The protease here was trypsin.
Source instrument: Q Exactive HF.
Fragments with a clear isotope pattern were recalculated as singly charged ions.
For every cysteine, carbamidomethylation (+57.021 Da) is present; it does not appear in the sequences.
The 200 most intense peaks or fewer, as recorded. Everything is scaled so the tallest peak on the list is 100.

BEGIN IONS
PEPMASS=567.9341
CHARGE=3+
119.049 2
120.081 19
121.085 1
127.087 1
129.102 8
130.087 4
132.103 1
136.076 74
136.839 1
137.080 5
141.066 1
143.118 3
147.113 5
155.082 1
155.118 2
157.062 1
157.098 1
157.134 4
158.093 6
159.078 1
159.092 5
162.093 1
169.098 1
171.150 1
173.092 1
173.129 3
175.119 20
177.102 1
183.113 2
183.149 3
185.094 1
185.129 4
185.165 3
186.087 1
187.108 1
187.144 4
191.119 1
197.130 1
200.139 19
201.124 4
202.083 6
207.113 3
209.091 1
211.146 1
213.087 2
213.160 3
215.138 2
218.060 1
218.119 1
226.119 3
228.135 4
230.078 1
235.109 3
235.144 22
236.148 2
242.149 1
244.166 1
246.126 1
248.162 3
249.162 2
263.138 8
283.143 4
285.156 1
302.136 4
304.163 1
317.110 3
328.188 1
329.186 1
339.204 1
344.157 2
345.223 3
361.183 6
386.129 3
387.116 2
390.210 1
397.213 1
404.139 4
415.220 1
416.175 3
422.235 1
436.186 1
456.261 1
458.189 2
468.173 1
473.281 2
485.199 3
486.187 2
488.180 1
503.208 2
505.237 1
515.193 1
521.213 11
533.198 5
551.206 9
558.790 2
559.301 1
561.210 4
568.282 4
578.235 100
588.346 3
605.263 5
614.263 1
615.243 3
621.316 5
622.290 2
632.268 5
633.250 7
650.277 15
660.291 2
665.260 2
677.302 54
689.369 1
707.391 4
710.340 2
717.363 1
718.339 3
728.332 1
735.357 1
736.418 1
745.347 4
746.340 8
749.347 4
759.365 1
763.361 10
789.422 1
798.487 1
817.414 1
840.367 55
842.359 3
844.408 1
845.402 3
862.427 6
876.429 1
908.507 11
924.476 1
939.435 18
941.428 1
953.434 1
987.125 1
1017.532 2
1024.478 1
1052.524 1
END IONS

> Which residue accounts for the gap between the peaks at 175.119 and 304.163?
The spacing of 129.044 matches glutamate (E), whose residue mass is 129.043.

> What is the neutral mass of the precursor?
With 1.00728 as the proton mass, (m/z − 1.00728) × 3 = 1700.780 Da.

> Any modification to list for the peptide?
No modification to report.

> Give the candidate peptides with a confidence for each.
1. FSNSDVIVYVGCGER, secure, 99%

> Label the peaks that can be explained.
- y1, 175.119
- y2, 304.163
- y3, 361.183
- y4, 521.213
- y5, 578.235
- y6, 677.302
- y7, 840.367
- y8, 939.435
- y9, 1052.524
- b2, 235.109
- b4, 436.186
- b5, 551.206
- b6, 650.277
- b7, 763.361
- b8, 862.427
- y1-NH3, 158.093
- y3-NH3, 344.157
- y4-H2O, 503.208
- y5-NH3, 561.210
- b5-H2O, 533.198
- b6-H2O, 632.268
- b6-NH3, 633.250
- b7-H2O, 745.347
- b7-NH3, 746.340
- b8-NH3, 845.402
- a2, 207.113
- internal-VG-CO, 129.102
- internal-VG, 157.098
- internal-VI-CO, 185.165
- internal-SN, 202.083
- internal-VI, 213.160
- internal-GC, 218.060
- internal-VY-CO, 235.144
- internal-VY, 263.138
- internal-SDV, 302.136
- internal-NSD, 317.110
- internal-DVI, 328.188
- internal-SNSD, 404.139
- internal-SDVI, 415.220
- internal-NSDV, 416.175
- imm(F), 120.081
- imm(Y), 136.076
- imm(F) isotope, 121.085
- imm(Y) isotope, 137.080
- internal-VY-CO isotope, 236.148